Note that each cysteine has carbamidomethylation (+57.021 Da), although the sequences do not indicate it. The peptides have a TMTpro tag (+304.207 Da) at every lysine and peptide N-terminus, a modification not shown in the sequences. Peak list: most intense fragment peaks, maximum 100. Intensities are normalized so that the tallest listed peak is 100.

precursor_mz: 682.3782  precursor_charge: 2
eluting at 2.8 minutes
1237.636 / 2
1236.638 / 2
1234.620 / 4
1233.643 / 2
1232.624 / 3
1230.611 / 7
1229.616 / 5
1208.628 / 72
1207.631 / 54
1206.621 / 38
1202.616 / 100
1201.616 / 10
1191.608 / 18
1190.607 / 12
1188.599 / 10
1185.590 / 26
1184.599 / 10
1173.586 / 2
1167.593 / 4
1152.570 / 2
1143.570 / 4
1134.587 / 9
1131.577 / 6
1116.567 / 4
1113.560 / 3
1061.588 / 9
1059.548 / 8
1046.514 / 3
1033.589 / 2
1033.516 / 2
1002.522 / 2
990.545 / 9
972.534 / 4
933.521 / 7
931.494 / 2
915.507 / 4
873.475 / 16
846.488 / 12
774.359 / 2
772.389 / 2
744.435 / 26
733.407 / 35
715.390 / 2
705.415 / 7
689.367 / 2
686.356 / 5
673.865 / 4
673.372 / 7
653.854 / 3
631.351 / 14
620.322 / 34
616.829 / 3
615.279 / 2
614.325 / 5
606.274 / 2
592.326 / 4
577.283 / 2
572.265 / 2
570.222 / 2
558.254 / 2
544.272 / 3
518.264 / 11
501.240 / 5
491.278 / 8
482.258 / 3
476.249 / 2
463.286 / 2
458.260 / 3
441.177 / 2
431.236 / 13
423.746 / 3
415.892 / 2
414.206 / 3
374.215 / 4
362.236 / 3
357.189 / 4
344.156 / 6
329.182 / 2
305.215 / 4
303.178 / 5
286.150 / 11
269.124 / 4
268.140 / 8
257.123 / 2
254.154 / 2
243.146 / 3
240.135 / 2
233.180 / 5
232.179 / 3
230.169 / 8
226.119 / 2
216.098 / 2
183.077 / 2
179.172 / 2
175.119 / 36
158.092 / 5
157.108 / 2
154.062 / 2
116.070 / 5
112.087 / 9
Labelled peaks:
112.087	R-NH3 immonium
157.108	y1-H2O
158.092	y1-NH3
175.119	y1
216.098	internal SGA
257.123	internal GAQ
286.150	y2-NH3
303.178	y2
305.215	tag ion
329.182	internal LSGA
344.156	internal SGAQ
357.189	y3-NH3
362.236	b1
374.215	y3
414.206	y4-NH3
431.236	y4
463.286	a2
491.278	b2
501.240	y5-NH3
518.264	y5
592.326	a3
614.325	y6-NH3
620.322	b3
631.351	y6
673.372	precursor-H2O++
673.865	precursor-NH3++
705.415	a4
715.390	b4-H2O
733.407	b4
744.435	y7
846.488	b5
873.475	y8
915.507	b6-H2O
933.521	b6
972.534	b7-H2O
990.545	b7
1002.522	y9
1033.589	a8
1061.588	b8
Interpretation: GEEILSGAQR (99%)
Molecular formula: C51[13C]7H99N15[15N]2O20 | Calculated monoisotopic mass: 1362.7428 Da | Precursor error: -0.7 ppm | Matched intensity: 40% | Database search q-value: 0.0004 | Protein match: Aspartate--tRNA ligase, cytoplasmic (DARS1, P14868) | Taxon: Homo sapiens | Precursor neutral mass: 1362.742 Da | Residues the ladder does not order: none

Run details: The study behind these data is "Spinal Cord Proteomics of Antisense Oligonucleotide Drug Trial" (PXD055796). Biological source: Homo sapiens. Peptides were generated by digestion with trypsin. The instrument was Orbitrap Astral, and the fragmentation method was HCD.